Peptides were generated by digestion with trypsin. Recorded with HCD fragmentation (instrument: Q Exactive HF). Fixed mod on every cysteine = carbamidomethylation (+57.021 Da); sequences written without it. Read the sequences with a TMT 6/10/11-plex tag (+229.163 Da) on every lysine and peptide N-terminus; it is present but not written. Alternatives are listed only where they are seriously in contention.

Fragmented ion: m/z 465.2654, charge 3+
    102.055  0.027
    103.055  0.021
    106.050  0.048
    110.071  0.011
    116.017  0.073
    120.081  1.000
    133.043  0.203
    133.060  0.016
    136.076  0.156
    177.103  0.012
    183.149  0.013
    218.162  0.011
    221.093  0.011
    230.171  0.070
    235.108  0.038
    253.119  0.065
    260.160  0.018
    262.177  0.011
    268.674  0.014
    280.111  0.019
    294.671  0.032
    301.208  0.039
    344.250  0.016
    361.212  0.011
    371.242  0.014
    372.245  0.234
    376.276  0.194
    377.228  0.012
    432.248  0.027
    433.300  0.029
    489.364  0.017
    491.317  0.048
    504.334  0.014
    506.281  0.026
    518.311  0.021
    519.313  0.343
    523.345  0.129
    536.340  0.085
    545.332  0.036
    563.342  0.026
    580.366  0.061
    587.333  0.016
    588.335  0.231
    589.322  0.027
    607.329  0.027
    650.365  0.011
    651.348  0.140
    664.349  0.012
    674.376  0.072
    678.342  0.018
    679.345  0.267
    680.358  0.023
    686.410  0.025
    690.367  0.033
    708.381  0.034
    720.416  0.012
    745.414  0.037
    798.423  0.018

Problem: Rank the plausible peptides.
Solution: {"FETTYFK": 0.95}

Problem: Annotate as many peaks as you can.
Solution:
m/z 376.276: y1
m/z 523.345: y2
m/z 262.177: y2^2
m/z 686.410: y3
m/z 506.281: b2
m/z 607.329: b3
m/z 708.381: b4
m/z 589.322: b3-18
m/z 690.367: b4-18
m/z 102.055: immonium E
m/z 120.081: immonium F
m/z 136.076: immonium Y
m/z 230.171: intact tag
Another precursor seems to contribute: MAIEAAGFK, 3+, precursor 465.94. Ions: b2 432.248, b3 545.332, y3 580.366, b4 674.376, b5 745.414